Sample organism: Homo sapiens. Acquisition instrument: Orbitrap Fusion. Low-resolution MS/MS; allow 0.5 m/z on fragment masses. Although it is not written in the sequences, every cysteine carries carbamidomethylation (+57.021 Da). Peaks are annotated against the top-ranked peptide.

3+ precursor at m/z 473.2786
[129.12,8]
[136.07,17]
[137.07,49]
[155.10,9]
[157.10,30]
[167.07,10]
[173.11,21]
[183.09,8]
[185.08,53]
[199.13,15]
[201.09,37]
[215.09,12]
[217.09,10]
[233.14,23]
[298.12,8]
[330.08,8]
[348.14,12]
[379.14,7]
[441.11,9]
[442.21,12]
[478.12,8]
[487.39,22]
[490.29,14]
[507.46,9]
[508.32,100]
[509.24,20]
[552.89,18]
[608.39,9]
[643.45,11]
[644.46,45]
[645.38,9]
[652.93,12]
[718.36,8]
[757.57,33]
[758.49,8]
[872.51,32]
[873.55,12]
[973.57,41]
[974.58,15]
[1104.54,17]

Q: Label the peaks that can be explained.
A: y2 +LR(+10) 298.12 | y4 +PI 508.32 | y5 +K(+8) 644.46 | y6 +I 757.57 | y7 +D 872.51 | y8 +T 973.57 | y8(2+) 487.39 | y9 +M 1104.54 | y9(2+) 552.89 | y11(2+) +AE 652.93 | y4-18 490.29 | a2 157.10 | b2-18 or y1-18 167.07 | y1 or b2 185.08 | b11-18(2+) or y10-18(2+) 608.39 | y4 isotope 509.24 | y5 isotope 645.38 | y6 isotope 758.49 | y7 isotope 873.55 | y8 isotope 974.58

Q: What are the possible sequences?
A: {"IAEMTDIK(+8)PILR(+10)": "99%"}

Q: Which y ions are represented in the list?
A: y2, y4, y5, y6, y7, y8, y9 and y11.

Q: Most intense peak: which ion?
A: For m/z 508.32, the assignment is y4: the last 4 residues (PILR), charge 1+.

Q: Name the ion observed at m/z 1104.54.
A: m/z 1104.54 represents y9, namely the last 9 residues (MTDIKPILR), charge 1+.

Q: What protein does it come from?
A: Presequence protease, mitochondrial (PITRM1, Q5JRX3), residues 752 to 763.